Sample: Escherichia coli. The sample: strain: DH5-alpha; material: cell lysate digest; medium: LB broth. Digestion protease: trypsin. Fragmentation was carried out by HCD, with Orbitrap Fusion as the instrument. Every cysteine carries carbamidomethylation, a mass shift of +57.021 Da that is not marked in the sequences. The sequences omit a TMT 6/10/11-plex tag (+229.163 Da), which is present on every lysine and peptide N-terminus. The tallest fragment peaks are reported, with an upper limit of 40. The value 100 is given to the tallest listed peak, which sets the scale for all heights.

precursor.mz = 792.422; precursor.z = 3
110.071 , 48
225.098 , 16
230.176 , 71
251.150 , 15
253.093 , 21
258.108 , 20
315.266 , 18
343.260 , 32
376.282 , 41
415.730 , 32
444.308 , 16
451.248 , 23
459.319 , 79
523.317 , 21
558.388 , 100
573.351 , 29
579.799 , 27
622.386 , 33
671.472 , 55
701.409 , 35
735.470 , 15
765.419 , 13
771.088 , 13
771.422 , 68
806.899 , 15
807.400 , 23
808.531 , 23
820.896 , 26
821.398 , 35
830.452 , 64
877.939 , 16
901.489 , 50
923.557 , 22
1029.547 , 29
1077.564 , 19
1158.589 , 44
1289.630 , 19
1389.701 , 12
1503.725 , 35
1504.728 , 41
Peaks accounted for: 376.282 y1, 523.317 y2, 622.386 y3, 735.470 y4, 343.260 b1, 444.308 b2, 573.351 b3, 701.409 b4, 830.452 b5, 901.489 b6, 1029.547 b7, 1158.589 b8, 1289.630 b9, 1503.725 b11, 820.896 b12++, 459.319 y2-CH4SO, 558.388 y3-CH4SO, 671.472 y4-CH4SO, 808.531 y5-CH4SO, 923.557 y6-CH4SO, 315.266 a1, 771.088 parent-CH4SO+++, 225.098 int DH-CO, 251.150 int HL, 253.093 int DH, 258.108 int EQ, 110.071 imm. H, 821.398 b12++ M+1, 1504.728 b11 M+1
Proposed peptide: ITEQEAQEMVDHLVM[+15.9949]K [very high]
Calculated mass: 2374.2278 Da | Explained intensity: 76% | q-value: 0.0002 | Protein match: Formate acetyltransferase 1 (pflB, P09373) | Protein's organism: Escherichia coli | Neutral mass: 2374.244 Da | Order not shown by the fragments: V10-D11